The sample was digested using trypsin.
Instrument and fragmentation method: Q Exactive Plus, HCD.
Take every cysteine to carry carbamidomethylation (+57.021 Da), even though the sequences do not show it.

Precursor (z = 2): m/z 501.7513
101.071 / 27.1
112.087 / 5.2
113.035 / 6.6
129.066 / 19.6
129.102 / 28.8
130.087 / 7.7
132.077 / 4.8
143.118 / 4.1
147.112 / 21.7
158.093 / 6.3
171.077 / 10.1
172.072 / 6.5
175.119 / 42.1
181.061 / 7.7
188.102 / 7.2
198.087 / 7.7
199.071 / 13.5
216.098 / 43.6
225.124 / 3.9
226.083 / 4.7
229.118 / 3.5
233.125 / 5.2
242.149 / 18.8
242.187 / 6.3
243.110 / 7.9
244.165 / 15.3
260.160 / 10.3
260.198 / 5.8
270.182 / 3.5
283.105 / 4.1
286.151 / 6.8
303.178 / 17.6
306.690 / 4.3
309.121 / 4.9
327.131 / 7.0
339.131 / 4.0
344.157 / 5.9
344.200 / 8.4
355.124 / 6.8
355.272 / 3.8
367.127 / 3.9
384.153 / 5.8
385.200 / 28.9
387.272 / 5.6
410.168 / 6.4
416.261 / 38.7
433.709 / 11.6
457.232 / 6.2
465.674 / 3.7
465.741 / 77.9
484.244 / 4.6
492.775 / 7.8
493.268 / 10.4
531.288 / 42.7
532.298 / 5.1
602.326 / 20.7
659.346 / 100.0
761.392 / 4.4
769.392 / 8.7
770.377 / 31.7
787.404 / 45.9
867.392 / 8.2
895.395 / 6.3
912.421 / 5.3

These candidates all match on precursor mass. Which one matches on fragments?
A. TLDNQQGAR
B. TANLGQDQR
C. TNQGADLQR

The answer is C, TNQGADLQR.

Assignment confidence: 99%
Fragment ions: immonium Q 101.071, immonium R-NH3 112.087, internal-GA 129.066, y1-NH3 158.093, y1 175.119, a2 188.102, b2-H2O 198.087, b2-NH3 199.071, b2 216.098, internal-DL 229.118, internal-LQ 242.149, internal-NQ 243.110, y2-NH3 286.151, y2 303.178, b3-NH3 327.131, b3 344.157, b4-NH3 384.153, y7-H2O++ 385.200, y3 416.261, y4 531.288, y5 602.326, y6 659.346, y7-H2O 769.392, y7-NH3 770.377, y7 787.404